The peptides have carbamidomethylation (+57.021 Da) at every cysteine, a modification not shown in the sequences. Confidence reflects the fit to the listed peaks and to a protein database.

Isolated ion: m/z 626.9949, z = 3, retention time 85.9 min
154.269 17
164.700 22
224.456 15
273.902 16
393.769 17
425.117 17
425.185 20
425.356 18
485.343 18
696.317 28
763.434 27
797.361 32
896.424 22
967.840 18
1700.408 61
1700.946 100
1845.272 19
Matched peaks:
y_5+ 696.317
y_6+ 797.361
y_7+ 896.424
Sequence: IDAEVLASLAVTMENFR, probability 60%

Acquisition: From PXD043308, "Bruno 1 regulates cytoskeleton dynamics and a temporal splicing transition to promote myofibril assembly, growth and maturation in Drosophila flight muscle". Taxonomy: Drosophila melanogaster. Experimental condition: material: flight muscle. Proteolysis was carried out with trypsin. Fragmentation: HCD; instrument: Q Exactive HF.